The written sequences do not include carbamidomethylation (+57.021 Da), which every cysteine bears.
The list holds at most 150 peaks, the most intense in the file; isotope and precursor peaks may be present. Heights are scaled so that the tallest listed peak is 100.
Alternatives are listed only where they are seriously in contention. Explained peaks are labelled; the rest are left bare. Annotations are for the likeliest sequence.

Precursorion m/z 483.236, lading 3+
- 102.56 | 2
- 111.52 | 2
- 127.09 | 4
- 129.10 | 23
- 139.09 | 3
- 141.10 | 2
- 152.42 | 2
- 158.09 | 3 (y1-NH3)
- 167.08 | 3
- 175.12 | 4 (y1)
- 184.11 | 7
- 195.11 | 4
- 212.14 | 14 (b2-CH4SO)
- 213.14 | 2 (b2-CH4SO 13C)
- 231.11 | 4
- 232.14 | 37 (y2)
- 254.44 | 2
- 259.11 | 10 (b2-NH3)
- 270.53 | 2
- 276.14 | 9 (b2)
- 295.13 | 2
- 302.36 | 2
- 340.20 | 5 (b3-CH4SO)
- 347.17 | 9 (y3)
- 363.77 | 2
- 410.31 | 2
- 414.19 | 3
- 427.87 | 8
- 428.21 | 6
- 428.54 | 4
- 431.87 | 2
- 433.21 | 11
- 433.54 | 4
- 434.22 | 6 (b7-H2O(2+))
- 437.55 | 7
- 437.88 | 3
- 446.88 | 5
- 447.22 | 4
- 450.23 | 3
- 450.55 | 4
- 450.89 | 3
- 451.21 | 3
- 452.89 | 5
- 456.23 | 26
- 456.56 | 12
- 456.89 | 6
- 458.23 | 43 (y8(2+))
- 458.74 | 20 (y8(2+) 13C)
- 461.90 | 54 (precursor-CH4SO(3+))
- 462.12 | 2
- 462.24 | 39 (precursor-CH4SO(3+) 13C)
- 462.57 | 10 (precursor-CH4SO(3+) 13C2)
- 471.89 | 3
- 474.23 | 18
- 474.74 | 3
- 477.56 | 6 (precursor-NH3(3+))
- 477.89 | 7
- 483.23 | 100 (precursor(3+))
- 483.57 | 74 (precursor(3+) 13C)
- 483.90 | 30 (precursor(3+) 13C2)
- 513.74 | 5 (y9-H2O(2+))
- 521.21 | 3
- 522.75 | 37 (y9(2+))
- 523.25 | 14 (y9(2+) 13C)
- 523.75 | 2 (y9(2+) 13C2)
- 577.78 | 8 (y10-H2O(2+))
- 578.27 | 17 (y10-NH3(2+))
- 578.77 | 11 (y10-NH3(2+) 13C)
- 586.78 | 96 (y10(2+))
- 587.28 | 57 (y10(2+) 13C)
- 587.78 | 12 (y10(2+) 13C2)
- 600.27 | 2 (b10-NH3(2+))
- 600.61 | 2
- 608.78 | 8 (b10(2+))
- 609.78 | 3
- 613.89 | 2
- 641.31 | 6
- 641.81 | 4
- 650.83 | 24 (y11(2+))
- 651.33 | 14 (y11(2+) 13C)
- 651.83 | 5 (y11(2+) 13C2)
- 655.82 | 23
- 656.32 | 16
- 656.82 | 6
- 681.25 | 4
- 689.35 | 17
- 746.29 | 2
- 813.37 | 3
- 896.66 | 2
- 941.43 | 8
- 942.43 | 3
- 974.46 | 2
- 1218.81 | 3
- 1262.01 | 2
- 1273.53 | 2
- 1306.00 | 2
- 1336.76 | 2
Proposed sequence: M(ox)KQEPVRTDDGR (confidence 99%)
Mods: oxidation on M1; Formula: C57H98N20O22S; Theoretical neutral mass: 1446.6885 Da; Intensity explained: 70%; Cleavages seen: 7 of 11; Protein match: Rho-related GTP-binding protein RhoB (RHOB, P62745); Residues: 134-145; Protein's organism: Homo sapiens

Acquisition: Source species: Homo sapiens. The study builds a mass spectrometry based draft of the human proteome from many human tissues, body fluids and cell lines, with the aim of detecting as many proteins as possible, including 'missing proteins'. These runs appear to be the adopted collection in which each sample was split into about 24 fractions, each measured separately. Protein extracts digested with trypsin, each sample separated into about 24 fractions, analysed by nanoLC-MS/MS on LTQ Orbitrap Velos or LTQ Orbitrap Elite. Peptides were generated by digestion with trypsin. Ions fragmented via HCD.